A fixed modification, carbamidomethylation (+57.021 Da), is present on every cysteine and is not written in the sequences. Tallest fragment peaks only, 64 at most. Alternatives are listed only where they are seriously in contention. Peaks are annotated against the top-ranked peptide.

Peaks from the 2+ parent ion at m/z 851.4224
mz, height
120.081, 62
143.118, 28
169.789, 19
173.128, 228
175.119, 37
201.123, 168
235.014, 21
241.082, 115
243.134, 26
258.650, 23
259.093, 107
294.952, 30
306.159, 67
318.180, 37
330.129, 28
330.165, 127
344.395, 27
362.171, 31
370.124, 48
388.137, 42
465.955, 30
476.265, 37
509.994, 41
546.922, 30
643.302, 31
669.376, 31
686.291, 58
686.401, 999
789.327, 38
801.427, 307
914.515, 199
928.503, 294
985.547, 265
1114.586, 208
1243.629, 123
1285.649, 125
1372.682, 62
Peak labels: 175.12 = y1 +R, 306.16 = y2 +M, 476.27 = y4 +GI, 686.40 = y6 +PL, 801.43 = y7 +D, 914.52 = y8 +L, 985.55 = y9 +A, 1114.59 = y10 +E, 1243.63 = y11 +E, 1372.68 = y12 +E, 201.12 = b2 +SL, 330.17 = b3 +E, 669.38 = y6-NH3, 173.13 = a2, 241.08 = EE-H2O internal, 243.13 = LE internal, 259.09 = EE internal, 330.13 = EEA internal, 370.12 = EEE-H2O internal, 388.14 = EEE internal
Candidate: SLEEEEALDPLGIMR (near certain)
Mods: none | Formula: C72H120N18O27S | Error: +0.7 ppm | From protein: HCLS1-binding protein 3 (HS1BP3, Q53T59) | Residues: 194-208 | Species: Homo sapiens | Precursor neutral mass: 1700.830 Da

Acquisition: Taxon: Homo sapiens. Fragmentation type: HCD.